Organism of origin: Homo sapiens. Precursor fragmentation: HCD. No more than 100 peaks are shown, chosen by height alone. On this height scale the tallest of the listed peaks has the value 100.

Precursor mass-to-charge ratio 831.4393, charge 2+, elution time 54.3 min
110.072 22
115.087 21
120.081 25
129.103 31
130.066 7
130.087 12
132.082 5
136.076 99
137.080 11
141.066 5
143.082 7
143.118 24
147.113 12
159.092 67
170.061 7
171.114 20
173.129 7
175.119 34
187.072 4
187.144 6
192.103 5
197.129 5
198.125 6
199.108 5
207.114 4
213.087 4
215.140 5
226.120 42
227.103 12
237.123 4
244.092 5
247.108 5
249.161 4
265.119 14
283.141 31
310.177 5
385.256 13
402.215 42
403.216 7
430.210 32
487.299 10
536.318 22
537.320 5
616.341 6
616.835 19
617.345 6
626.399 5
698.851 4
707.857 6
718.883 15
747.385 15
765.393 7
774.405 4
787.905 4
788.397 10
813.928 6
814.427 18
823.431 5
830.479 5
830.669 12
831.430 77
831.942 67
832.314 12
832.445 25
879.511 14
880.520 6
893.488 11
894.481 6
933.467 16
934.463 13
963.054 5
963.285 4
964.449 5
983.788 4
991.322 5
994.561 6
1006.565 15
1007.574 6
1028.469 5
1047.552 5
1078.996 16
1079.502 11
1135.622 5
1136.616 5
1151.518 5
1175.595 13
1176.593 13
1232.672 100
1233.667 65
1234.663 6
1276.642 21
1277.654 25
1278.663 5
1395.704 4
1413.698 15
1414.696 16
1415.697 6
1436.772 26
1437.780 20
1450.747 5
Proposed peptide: PQGFPELKNDTFLR
Probability: 99%
Runners-up: nothing close
Chemical formula: C76H116N20O22
Calculated mass: 1660.8573 Da
Intensity explained: 36%
Backbone bonds with an ion: 9 of 13
Protein's organism: Homo sapiens
Neutral mass: 1660.864 Da
Residues whose order the peaks leave open: P1-Q2, N9-D10, T11-L13
Assignments: imm(F) (120.08), y1 (175.12), a2 (198.13), b2 (226.12), b3 (283.14), a4 (402.22), a4 13C (403.22), b4 (430.21), y4 (536.32), y4 13C (537.32), y10^2+ (616.84), y12^2+ (718.88), y6-H2O (747.39), y6 (765.39), y13-NH3^2+ (774.41), y7 (893.49), y8 (1006.57), y8 13C (1007.57), y9 (1135.62), y9 13C (1136.62), y10 (1232.67), y10 13C (1233.67), y10 13C2 (1234.66), y12 (1436.77), y12 13C (1437.78)